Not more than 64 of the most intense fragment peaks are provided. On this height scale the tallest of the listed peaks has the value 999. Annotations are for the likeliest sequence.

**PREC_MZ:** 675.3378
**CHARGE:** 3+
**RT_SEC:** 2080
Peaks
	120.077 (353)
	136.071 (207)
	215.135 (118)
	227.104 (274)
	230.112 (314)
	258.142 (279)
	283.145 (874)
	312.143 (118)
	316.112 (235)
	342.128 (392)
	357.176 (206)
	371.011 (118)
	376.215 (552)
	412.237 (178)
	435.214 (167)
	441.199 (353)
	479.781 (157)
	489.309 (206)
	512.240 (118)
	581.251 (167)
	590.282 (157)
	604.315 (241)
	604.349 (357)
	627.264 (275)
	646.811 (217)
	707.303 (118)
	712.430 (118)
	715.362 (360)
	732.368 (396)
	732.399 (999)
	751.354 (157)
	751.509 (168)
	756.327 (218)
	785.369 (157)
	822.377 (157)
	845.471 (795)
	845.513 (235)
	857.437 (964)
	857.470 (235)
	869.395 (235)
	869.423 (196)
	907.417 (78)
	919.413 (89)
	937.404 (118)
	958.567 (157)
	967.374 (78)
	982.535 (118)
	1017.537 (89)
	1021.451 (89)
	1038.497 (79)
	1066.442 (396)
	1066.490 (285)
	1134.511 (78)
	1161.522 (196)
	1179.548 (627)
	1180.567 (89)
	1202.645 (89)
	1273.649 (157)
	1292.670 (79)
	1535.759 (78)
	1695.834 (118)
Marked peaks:
ion	m/z
y3	376.215
y4	489.309
y6	732.399
y7	845.471
y8	958.567
y8^2+	479.781
y10	1202.645
y11	1273.649
y15^2+	857.437
b7	822.377
b8	937.404
b9	1066.442
b10	1179.548
y2-17	258.142
y6-17	715.362
y15-18	1695.834
b10-18	1161.522
a2	283.145
int. PE	227.104
int. PEDV	441.199
int. PEDVA	512.240
int. PEDVAD	627.264
Leading candidate: FYPEDVADELIQDITQK
Posterior probability: 0.99
Other possibilities: none found
Modified residues: none | Chemical formula: C91H138N20O32 | Error: +6.4 ppm | Intensity explained: 54% | Bonds covered: 9 of 16 | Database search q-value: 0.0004

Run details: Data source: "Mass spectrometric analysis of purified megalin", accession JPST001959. Species sampled: Rattus rattus. The sample: extract: purified megalin with co-purified proteins. Enzyme used for proteolysis: trypsin. Data acquired on TripleTOF 5600.